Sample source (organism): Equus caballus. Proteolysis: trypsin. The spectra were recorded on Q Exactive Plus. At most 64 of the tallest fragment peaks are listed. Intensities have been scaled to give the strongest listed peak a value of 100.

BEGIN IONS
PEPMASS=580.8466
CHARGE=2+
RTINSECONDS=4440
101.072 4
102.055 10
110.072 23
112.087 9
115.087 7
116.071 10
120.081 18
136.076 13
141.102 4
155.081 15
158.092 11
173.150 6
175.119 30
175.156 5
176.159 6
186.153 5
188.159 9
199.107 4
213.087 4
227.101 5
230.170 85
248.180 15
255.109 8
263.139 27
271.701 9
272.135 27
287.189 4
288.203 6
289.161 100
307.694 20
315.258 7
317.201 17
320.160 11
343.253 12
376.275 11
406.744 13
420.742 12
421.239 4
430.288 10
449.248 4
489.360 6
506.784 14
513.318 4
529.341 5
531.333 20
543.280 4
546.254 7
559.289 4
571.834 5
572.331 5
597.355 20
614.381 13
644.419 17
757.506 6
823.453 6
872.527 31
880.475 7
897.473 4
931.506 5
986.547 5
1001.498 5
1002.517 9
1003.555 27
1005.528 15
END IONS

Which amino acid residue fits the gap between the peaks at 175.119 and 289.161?
The match is asparagine (N): gap 114.042, residue mass 114.043.

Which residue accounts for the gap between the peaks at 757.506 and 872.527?
The residue mass of aspartate (D) is 115.027, which matches the gap of 115.021.

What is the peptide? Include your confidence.
(+229.16)-SLTLLDNR, probability 0.99

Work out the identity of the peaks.
- 175.119: y1
- 289.161: y2
- 317.201: b1
- 430.288: b2
- 531.333: b3
- 644.419: b4
- 757.506: b5
- 872.527: b6
- 158.092: y1-NH3
- 272.135: y2-NH3
- 513.318: b3-H2O
- 571.834: parent-H2O++
- 572.331: parent-NH3++
- 112.087: immonium R-NH3
- 230.170: intact tag